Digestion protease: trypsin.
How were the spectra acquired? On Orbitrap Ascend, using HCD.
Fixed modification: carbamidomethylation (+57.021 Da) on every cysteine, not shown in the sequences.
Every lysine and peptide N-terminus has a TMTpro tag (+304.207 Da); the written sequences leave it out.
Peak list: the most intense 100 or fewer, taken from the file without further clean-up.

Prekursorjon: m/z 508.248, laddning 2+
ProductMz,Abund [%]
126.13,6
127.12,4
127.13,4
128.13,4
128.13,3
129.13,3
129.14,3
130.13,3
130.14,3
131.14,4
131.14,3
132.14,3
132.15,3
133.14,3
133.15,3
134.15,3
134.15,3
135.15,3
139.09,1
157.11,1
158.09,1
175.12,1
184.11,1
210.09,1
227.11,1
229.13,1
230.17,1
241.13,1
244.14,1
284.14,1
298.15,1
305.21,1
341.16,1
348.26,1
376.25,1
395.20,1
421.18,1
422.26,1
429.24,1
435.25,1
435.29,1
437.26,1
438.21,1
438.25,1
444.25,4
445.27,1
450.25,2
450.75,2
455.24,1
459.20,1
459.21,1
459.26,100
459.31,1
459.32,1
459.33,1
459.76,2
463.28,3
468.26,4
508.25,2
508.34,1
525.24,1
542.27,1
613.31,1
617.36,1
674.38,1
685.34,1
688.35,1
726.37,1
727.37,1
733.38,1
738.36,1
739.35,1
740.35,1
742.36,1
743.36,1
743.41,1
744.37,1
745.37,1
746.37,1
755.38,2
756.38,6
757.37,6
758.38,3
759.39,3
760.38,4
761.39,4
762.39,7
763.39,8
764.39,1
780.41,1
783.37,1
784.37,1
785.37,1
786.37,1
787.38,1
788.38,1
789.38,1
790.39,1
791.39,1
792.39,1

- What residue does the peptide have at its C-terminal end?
  Arginine, R.

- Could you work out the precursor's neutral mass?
  1014.481 Da, where the mass equals 2 times (m/z − 1.00728).

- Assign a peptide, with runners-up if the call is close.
  ASPGGS[Phospho]R, probability 99%

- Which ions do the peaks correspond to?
  126.13 [tag reporter] | 127.12 [tag reporter] | 127.13 [tag reporter] | 128.13 [tag reporter] | 128.13 [tag reporter] | 129.13 [tag reporter] | 129.14 [tag reporter] | 130.13 [tag reporter] | 130.14 [tag reporter] | 131.14 [tag reporter] | 131.14 [tag reporter] | 132.14 [tag reporter] | 132.15 [tag reporter] | 133.14 [tag reporter] | 133.15 [tag reporter] | 134.15 [tag reporter] | 134.15 [tag reporter] | 135.15 [tag reporter] | 157.11 [y1-H2O] | 158.09 [y1-NH3] | 175.12 [y1] | 244.14 [y2-H3PO4] | 305.21 [tag ion] | 348.26 [a1] | 376.25 [b1] | 435.29 [a2] | 445.27 [b2-H2O] | 455.24 [y5-H3PO4] | 459.26 [precursor-H3PO4²⁺] | 463.28 [b2] | 508.25 [precursor²⁺] | 542.27 [y6-H3PO4] | 617.36 [b4] | 674.38 [b5] | 743.41 [b6-H3PO4]

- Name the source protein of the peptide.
  NMDA receptor synaptonuclear signaling and neuronal migration factor (NSMF, Q6X4W1), residues 141 to 147.

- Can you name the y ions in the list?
  y1.

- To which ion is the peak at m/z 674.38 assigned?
  m/z 674.38 is b5: the first 5 residues (ASPGG), charge 1+.

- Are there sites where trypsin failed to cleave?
  Missed sites: 0.